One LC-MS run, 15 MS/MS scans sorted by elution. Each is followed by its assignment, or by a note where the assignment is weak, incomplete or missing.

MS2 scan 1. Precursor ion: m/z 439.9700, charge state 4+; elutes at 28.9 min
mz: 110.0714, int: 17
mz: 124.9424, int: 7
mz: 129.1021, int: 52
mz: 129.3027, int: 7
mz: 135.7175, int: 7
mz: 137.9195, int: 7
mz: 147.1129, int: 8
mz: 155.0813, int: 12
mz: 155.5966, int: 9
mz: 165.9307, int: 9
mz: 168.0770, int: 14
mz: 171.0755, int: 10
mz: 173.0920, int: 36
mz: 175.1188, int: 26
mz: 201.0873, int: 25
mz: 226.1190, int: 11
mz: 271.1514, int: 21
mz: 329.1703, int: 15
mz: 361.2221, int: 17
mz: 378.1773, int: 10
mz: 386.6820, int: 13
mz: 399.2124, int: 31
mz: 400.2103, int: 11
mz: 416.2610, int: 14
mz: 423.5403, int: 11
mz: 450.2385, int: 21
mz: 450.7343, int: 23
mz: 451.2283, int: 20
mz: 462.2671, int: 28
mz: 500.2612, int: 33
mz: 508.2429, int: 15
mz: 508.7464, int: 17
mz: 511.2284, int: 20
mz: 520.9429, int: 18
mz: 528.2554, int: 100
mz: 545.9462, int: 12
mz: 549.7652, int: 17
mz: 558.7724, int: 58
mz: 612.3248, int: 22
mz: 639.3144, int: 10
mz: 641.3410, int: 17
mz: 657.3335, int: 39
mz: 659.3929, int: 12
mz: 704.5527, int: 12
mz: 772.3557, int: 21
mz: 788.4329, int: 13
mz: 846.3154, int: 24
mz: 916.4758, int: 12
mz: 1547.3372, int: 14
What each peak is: no ion series assigned
Top hit: no peptide assigned

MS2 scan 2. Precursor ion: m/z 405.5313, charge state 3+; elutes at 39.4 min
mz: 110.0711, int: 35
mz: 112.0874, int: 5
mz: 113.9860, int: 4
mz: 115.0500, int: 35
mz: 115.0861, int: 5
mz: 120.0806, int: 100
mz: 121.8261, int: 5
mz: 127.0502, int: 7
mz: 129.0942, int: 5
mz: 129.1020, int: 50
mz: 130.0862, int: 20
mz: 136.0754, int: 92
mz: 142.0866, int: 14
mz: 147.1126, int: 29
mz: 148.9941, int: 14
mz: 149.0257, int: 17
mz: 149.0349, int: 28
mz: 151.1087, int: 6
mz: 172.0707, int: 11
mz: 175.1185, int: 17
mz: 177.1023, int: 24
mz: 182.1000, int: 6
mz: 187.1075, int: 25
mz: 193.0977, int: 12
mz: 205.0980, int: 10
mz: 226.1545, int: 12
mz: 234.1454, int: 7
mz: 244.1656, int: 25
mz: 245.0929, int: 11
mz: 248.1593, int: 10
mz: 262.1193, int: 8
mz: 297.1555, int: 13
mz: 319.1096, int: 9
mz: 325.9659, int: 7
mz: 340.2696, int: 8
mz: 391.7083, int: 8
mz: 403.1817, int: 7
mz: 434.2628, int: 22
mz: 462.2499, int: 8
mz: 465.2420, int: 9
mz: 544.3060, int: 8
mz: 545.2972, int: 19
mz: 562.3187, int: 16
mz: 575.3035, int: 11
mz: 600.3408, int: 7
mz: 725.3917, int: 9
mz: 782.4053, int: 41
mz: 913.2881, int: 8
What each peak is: imm F at 120.0806 | imm Y at 136.0754 | y1-H2O at 129.1020 | y6 at 782.4053 | b2 at 115.0500 | y1 at 147.1126 | internal-GF-CO at 177.1023 | y3 at 434.2628 | y1-NH3 at 130.0862 | y4-NH3 at 545.2972 | y4 at 562.3187 | b3 at 172.0707 | y2 at 248.1593 | internal-GF at 205.0980 | y7^2 at 465.2420 | y5 at 725.3917 | internal-GGF at 262.1193 | y4-H2O at 544.3060 | y6^2 at 391.7083
Top hit: GGGGGFGYQK(+58.01)TK, probability 75%; alternatively other, probability 25%

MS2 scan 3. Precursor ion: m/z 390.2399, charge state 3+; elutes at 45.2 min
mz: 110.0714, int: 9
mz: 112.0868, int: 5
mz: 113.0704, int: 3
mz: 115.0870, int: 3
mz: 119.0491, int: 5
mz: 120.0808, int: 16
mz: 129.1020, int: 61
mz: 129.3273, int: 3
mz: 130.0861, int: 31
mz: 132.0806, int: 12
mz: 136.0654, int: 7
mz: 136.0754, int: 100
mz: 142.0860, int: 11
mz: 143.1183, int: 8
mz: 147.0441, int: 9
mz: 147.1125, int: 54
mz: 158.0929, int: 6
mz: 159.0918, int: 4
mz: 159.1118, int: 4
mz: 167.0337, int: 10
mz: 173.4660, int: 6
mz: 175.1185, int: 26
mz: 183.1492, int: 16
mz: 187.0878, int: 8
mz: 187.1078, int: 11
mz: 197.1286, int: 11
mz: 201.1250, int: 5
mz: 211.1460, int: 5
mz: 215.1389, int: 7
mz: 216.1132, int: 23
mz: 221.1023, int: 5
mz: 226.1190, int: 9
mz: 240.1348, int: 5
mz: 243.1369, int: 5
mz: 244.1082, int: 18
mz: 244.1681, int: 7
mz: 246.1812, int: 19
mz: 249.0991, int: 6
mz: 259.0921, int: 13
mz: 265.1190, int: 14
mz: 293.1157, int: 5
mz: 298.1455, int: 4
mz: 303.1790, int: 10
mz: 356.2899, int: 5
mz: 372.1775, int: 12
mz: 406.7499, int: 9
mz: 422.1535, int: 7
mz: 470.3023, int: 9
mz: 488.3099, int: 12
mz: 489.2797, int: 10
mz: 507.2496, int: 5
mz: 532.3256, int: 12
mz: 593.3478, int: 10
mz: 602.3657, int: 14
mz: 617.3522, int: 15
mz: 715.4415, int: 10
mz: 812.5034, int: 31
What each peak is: y7 at 812.5034 | y1 at 175.1185 | y5 at 602.3657 | y4 at 489.2797 | y6 at 715.4415 | y3 at 303.1790 | y7^2 at 406.7499 | y1-NH3 at 158.0929 | imm R-NH3 at 112.0868 | a2 at 201.1250
Top hit: IDKPILK(+58.01)AGR, probability 75%; alternatively other, probability 25%

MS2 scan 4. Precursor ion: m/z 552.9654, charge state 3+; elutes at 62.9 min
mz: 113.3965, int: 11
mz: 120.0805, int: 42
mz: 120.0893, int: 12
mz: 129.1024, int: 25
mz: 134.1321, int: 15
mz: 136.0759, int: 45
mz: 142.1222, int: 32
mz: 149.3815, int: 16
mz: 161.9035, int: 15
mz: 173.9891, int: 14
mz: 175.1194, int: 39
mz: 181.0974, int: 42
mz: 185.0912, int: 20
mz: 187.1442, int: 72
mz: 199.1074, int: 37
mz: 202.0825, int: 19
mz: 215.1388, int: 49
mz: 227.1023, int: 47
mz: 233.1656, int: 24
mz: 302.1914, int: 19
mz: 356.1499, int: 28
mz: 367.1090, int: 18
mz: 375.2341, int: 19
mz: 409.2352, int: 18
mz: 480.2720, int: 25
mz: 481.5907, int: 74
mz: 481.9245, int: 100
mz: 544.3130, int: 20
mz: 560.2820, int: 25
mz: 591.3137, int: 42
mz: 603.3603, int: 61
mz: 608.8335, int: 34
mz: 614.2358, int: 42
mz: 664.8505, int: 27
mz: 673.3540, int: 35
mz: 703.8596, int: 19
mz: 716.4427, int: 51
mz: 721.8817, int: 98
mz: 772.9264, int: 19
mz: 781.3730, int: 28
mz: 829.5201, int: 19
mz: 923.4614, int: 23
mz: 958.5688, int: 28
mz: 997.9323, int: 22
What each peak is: y11^3 13C at 481.9245 | y11^2 at 721.8817 | y11^3 at 481.5907 | a2 at 187.1442 | y4 at 603.3603 | y5 at 716.4427 | b2 at 215.1388 | internal-PEEEE at 614.2358 | y1 at 175.1194 | y10^2 at 673.3540 | y9^2 at 608.8335 | y7 at 958.5688 | y10-NH3^2 at 664.8505 | y8^2 at 544.3130 | y6 at 829.5201
Top hit: LTPEEEEILNK(+58.01)KR, probability 40%; alternatively LTPEEEEILNKK(+58.01)R, probability 35%; alternatively other, probability 25%
These differ only in where the modification sits.

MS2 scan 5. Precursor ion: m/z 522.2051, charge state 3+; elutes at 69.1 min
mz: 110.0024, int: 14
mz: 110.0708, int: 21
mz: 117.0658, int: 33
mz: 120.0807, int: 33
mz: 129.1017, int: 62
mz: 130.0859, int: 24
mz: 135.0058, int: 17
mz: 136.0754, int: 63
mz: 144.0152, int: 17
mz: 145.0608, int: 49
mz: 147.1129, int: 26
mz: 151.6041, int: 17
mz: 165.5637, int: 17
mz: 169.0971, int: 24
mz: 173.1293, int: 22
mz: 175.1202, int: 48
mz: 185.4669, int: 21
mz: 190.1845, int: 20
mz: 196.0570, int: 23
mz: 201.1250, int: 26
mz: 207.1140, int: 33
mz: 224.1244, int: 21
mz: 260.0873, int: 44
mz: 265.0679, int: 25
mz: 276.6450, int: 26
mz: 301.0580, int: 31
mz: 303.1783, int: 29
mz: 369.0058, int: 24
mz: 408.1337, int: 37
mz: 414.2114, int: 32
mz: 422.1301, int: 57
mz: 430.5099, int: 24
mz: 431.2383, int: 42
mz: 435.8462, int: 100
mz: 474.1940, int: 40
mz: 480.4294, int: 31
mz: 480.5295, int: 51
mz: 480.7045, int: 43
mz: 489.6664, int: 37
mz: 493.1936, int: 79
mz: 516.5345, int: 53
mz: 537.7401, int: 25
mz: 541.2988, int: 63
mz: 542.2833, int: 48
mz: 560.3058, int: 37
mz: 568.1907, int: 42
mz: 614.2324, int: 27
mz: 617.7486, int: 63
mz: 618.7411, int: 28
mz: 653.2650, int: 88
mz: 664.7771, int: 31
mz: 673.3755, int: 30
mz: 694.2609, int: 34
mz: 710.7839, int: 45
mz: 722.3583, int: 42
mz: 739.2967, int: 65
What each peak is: y11^3 at 435.8462 | y11^2 at 653.2650 | y13^3 at 493.1936 | y13^2 at 739.2967 | imm Y at 136.0754 | y10^2 at 617.7486 | precursor-NH3^3 at 516.5345 | b2 at 145.0608 | y1 at 175.1202 | y12^2 at 710.7839 | b3 at 260.0873 | y8^2 at 480.7045 | y4 at 431.2383 | y6 at 722.3583 | a2 at 117.0658 | y4-NH3 at 414.2114 | y3 at 303.1783
Top hit: SGDAC(+58.01)IAEYQQAGR with a calcium ion in place of two protons (+37.947 Da) (unlocalised), probability 90%
From protein: Bifunctional ligase/repressor BirA (birA, P06709)

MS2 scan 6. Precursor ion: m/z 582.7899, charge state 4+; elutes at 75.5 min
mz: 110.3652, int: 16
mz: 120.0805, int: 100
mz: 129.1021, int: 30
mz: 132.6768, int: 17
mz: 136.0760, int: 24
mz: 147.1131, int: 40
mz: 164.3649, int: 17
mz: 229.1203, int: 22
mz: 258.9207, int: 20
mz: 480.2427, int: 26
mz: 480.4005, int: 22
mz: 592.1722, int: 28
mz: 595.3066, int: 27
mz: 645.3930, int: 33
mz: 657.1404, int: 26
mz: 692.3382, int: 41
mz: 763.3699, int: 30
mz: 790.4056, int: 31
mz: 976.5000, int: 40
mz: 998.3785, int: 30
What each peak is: imm F at 120.0805 | b6 at 692.3382 | y1 at 147.1131 | y9 at 976.5000 | y6 at 645.3930 | b7 at 763.3699 | y1-H2O at 129.1021 | y11^2 at 595.3066 | y9-NH3^2 at 480.2427
Top hit: KTC(+58.01)TTVAFTQVNSEDK(+58.01)GALAK, probability 35%; alternatively other, probability 65%

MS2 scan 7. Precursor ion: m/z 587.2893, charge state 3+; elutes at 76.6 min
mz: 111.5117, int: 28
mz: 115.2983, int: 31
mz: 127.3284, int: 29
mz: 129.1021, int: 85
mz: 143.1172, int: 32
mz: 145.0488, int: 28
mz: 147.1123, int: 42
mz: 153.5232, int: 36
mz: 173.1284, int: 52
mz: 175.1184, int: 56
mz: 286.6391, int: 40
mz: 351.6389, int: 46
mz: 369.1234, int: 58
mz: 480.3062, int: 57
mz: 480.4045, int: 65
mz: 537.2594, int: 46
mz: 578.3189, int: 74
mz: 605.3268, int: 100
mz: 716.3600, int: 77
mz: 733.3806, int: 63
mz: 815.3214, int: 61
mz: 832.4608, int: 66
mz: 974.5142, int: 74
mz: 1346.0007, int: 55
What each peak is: y5 at 605.3268 | y1-H2O at 129.1021 | y6-NH3 at 716.3600 | y6 at 733.3806 | b7 at 815.3214 | b3-H2O at 369.1234 | y1 at 147.1123
Top hit: C(+58.01)PQVEEAIVQSGQK(+58.01)K, probability 35%; alternatively other, probability 65%

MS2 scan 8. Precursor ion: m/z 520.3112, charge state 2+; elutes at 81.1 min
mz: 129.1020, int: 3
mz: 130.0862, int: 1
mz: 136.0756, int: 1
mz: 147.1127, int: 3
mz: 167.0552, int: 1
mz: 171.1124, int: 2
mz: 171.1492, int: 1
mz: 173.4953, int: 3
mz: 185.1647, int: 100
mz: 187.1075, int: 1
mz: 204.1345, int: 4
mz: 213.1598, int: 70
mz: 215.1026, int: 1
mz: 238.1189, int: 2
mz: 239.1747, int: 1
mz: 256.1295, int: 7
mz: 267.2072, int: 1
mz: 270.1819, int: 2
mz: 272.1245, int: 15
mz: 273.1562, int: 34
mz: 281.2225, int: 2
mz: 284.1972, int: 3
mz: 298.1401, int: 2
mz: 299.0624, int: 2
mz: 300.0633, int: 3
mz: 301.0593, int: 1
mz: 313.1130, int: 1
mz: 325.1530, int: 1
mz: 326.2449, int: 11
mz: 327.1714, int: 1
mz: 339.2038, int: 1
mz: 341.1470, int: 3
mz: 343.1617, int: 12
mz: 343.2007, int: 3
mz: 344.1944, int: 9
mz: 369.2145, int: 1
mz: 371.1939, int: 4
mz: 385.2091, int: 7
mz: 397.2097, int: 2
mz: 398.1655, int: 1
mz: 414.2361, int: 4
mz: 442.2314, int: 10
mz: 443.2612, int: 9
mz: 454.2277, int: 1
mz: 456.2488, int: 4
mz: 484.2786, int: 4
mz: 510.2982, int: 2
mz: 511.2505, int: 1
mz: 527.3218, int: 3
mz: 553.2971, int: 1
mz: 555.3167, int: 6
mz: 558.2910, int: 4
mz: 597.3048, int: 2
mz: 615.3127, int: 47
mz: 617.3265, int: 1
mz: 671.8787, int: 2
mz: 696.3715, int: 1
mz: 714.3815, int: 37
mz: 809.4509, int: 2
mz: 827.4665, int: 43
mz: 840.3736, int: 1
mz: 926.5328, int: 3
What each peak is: a2 at 185.1647 | b2 at 213.1598 | y7 at 615.3127 | y9 at 827.4665 | y8 at 714.3815 | internal-VGD at 272.1245 | internal-VGDA at 343.1617 | b3 at 326.2449 | y5 at 443.2612 | internal-LVGD at 385.2091 | y9^2 at 414.2361 | y6 at 558.2910 | y2 at 204.1345 | y10 at 926.5328 | y1-H2O at 129.1020 | y1 at 147.1127 | y7-H2O at 597.3048 | internal-LVG at 270.1819 | y9-H2O at 809.4509 | y8-H2O at 696.3715 | y1-NH3 at 130.0862 | y2-NH3 at 187.1075 | internal-GDAS(-18.01) at 313.1130
Top hit: LVLVGDAS(-18.01)VGK, probability 70%; alternatively LVLVGD(-18.01)ASVGK, probability 15%; alternatively other, probability 15%
These differ only in where the modification sits.
From protein: Ras-related protein Rab-43 (RAB43, Q86YS6)

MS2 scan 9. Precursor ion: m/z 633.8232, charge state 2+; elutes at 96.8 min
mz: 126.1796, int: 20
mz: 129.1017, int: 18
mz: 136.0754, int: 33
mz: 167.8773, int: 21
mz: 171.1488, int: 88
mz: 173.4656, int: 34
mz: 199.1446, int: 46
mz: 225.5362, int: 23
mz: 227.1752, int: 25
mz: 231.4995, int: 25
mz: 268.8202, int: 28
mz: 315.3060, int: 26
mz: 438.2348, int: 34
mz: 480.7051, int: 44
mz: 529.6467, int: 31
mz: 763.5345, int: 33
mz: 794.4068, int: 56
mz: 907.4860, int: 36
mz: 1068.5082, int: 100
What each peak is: y9 at 1068.5082 | a2 at 171.1488 | y7 at 794.4068 | b2 at 199.1446 | y8 at 907.4860 | y4 at 438.2348 | internal-LI at 227.1752 | y1-H2O at 129.1017
Top hit: VVC(+58.01)LIQN(+0.98)GSFK, probability 90%
Modified residues: carboxymethylation on C3 and deamidation on N7
Matched intensity: 56%
From protein: Signal recognition particle subunit SRP72 (SRP72, O76094)

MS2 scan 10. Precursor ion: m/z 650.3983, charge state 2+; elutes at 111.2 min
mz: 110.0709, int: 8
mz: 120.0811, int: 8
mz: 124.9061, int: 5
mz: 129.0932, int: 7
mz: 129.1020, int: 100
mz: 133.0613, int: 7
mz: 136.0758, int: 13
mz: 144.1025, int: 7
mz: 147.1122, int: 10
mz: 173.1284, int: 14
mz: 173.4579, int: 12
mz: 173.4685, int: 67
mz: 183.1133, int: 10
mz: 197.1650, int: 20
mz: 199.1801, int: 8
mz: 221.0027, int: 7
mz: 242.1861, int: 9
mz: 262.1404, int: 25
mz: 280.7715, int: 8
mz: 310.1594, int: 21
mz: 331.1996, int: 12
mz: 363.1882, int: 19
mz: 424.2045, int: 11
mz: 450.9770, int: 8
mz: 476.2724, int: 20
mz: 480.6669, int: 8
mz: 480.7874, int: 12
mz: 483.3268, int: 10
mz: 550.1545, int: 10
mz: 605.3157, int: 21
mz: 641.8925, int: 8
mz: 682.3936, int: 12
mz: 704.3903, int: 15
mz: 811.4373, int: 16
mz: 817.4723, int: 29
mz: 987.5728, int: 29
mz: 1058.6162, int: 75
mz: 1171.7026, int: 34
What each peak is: y1-H2O at 129.1020 | y10 at 1058.6162 | y11 at 1171.7026 | y7 at 817.4723 | y9 at 987.5728 | b5 at 483.3268 | y1 at 147.1122 | b2 at 242.1861 | precursor-NH3^2 at 641.8925
Top hit: KLAVAS(+27.99)VTEILK, probability 30%; alternatively KLAVASVT(+27.99)EILK, probability 10%; alternatively other, probability 60%
These differ only in where the modification sits.

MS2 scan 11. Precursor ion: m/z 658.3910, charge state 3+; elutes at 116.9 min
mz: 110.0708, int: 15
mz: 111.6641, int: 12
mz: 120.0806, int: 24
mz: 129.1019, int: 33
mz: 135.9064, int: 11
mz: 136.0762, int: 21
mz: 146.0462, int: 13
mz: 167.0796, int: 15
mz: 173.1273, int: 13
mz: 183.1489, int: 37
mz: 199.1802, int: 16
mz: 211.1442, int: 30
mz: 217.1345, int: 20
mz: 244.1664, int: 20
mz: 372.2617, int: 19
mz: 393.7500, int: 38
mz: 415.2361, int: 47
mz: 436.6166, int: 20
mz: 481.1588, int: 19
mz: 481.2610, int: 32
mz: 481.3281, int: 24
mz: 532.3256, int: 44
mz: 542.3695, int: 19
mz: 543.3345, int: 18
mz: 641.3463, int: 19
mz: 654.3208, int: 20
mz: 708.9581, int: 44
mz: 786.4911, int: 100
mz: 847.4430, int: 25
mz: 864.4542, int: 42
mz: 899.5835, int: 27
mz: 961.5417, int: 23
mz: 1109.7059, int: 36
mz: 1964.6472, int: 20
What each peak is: y7 at 786.4911 | internal-LPFG at 415.2361 | y13^2 at 708.9581 | b9 at 864.4542 | y7^2 at 393.7500 | internal-PL-CO at 183.1489 | y10 at 1109.7059 | y1-H2O at 129.1019 | internal-PL at 211.1442 | y8 at 899.5835 | b9-NH3 at 847.4430 | imm F at 120.0806 | b7 at 654.3208 | y2 at 244.1664 | y3 at 372.2617 | y5 at 542.3695 | internal-PFGLK at 543.3345
Top hit: LGGQNSPPLPILPFGLKPK, probability 90%
Modified residues: none
Matched intensity: 63%
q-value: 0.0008
From protein: Protein diaphanous homolog 3 (DIAPH3, Q9NSV4)

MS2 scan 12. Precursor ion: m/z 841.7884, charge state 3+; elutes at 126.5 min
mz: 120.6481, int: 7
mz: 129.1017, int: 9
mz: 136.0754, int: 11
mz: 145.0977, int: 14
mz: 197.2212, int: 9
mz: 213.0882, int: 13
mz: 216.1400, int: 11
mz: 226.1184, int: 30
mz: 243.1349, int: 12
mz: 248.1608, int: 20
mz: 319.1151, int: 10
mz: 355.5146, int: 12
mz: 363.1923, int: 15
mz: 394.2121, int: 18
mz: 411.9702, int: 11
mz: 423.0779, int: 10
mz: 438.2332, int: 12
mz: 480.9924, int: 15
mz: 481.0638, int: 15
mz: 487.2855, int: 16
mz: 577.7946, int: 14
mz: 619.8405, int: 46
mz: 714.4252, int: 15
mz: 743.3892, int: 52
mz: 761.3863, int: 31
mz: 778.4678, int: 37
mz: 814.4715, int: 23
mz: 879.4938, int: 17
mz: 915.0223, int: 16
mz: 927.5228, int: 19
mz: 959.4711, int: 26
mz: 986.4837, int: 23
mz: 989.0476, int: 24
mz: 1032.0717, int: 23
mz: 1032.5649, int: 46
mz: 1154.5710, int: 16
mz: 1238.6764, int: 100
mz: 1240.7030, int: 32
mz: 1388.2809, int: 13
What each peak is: y11 at 1238.6764 | y11^2 at 619.8405 | b8 at 761.3863 | b10 at 986.4837 | y8 at 927.5228 | b12-H2O at 1154.5710 | y4 at 487.2855 | y6 at 714.4252 | y1-H2O at 129.1017
Top hit: TPSFGISAPQVSIPDVNVNLK(+58.01)GPK, probability 35%; alternatively other, probability 65%

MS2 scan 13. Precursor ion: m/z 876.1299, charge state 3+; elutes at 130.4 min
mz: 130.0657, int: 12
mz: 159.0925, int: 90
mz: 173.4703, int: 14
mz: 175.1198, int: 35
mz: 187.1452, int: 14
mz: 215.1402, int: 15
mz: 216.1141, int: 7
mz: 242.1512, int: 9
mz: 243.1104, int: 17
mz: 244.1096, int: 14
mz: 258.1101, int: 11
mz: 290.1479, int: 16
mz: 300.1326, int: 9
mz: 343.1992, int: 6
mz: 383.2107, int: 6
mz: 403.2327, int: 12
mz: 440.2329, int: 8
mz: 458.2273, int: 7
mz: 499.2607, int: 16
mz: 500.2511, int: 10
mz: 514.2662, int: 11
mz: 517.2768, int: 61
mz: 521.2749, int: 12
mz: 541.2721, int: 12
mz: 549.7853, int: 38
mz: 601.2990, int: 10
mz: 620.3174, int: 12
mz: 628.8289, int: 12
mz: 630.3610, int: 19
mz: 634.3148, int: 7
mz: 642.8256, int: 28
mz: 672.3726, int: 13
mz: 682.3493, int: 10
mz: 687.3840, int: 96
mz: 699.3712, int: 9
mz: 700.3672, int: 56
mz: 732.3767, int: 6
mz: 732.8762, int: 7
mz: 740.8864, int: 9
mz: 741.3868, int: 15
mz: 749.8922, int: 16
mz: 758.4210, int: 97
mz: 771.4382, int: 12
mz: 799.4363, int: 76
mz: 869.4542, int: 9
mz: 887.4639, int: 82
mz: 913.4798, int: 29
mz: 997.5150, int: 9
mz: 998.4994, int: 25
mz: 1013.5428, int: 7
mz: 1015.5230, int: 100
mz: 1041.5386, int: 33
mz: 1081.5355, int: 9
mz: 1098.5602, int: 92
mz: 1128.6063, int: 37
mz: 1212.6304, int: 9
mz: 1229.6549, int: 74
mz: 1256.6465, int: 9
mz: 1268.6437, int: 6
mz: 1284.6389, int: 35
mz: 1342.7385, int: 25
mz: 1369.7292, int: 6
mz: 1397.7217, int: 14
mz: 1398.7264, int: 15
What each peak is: y9 at 1015.5230 | y7 at 758.4210 | y6 at 687.3840 | b10 at 1098.5602 | imm W at 159.0925 | y8 at 887.4639 | b7 at 799.4363 | y11 at 1229.6549 | y4 at 517.2768 | b6 at 700.3672 | b10^2 at 549.7853 | y10 at 1128.6063 | b11 at 1284.6389 | y1 at 175.1198 | b9 at 1041.5386 | b8 at 913.4798 | b11^2 at 642.8256 | y12 at 1342.7385 | y9-NH3 at 998.4994 | y5 at 630.3610 | internal-NQ at 243.1104 | b13^2 at 749.8922 | y2 at 290.1479 | y4-H2O at 499.2607 | internal-IT at 215.1402 | b12 13C at 1398.7264 | y7-NH3 at 741.3868 | internal-IT-CO at 187.1452 | b12 at 1397.7217 | internal-GW at 244.1096 | a6 at 672.3726 | b10-NH3^2 at 541.2721 | y3 at 403.2327 | a7 at 771.4382 | b9^2 at 521.2749 | b4 at 514.2662 | internal-QE at 258.1101 | b6-H2O at 682.3493 | y4-NH3 at 500.2511 | b5 at 601.2990 | internal-NQG at 300.1326 | b13-H2O^2 at 740.8864 | y9-H2O at 997.5150 | b12^2 at 699.3712 | y8-H2O at 869.4542 | a11 at 1256.6465 | internal-LQ at 242.1512 | b10-NH3 at 1081.5355 | y11-NH3 at 1212.6304 | y18^2 at 1013.5428 | b11-NH3^2 at 634.3148 | internal-GW-CO at 216.1141 | a12 at 1369.7292 | internal-TLQ at 343.1992
Top hit: RVEESVVNQGWITLQEAGINLDR, probability 90%
Modified residues: none
Matched intensity: 94%

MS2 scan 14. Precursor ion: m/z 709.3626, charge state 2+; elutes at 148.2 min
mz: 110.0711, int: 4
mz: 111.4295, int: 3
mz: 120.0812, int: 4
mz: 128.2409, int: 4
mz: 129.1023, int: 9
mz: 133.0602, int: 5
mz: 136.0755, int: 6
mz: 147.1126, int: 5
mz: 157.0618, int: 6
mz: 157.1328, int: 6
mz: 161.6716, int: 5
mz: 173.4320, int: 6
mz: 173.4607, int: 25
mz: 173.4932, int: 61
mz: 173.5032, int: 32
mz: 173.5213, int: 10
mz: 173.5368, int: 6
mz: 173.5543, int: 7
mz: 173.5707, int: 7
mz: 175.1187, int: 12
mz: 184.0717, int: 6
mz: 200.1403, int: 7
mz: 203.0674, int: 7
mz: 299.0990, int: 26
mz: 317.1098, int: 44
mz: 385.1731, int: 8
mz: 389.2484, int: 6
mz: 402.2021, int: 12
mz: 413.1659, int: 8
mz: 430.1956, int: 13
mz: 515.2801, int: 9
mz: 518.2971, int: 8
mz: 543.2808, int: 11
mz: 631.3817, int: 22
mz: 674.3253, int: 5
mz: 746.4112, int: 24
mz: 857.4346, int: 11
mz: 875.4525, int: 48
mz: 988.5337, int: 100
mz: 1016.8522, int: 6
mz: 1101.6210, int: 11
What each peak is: y8 at 988.5337 | y7 at 875.4525 | b3 at 317.1098 | b3-H2O at 299.0990 | y6 at 746.4112 | y5 at 631.3817 | b4 at 430.1956 | y1 at 175.1187 | a4 at 402.2021 | y7-H2O at 857.4346 | b5 at 543.2808 | y9 at 1101.6210 | y4 at 518.2971 | b4-NH3 at 413.1659 | b2 at 203.0674 | y3 at 389.2484
Top hit: N(+0.98)SNILEDLETLR, probability 80%; alternatively NSN(+0.98)ILEDLETLR, probability 15%
These differ only in where the modification sits.
From protein: Coatomer subunit delta (ARCN1, P48444)

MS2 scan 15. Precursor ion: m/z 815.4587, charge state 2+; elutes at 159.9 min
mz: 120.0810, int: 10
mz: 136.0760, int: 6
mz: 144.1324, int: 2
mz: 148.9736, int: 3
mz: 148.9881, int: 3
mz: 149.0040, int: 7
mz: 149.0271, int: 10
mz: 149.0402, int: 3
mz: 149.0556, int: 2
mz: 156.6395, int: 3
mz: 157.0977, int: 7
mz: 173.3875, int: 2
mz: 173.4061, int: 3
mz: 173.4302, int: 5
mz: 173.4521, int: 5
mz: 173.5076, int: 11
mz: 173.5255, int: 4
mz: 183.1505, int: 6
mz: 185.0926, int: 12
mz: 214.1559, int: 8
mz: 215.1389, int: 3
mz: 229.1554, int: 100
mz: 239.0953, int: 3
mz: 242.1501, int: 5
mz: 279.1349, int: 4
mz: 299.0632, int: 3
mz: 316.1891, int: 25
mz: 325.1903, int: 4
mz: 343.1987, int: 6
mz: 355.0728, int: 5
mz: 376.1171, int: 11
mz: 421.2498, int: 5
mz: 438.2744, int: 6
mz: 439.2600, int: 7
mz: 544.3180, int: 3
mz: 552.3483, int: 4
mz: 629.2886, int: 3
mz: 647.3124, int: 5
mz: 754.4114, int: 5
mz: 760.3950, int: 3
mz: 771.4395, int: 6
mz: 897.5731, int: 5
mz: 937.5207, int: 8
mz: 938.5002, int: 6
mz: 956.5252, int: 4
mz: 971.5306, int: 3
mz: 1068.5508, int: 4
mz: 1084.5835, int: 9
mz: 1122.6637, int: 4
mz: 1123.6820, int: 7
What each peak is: y2 at 229.1554 | y3 at 316.1891 | internal-SP at 185.0926 | imm F at 120.0810 | b10-H2O at 1084.5835 | a2 at 214.1559 | b4-NH3 at 439.2600 | internal-SP-CO at 157.0977 | b7 at 771.4395 | b4-H2O at 438.2744 | b3 at 343.1987 | b9-NH3 at 938.5002 | b2 at 242.1501 | b7-NH3 at 754.4114 | b5-NH3 at 552.3483 | b3-H2O at 325.1903 | internal-PSFIV at 544.3180 | internal-IT at 215.1389
Top hit: QITIIDSPSFIVSPL, probability 80%; alternatively other, probability 20%

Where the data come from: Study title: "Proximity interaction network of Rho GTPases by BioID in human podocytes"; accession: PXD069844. The analysed material came from Homo sapiens. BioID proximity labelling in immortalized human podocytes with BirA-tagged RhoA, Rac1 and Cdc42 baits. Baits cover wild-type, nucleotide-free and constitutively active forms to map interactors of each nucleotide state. Cleavage enzyme: trypsin. For these measurements the instrument was Orbitrap Fusion.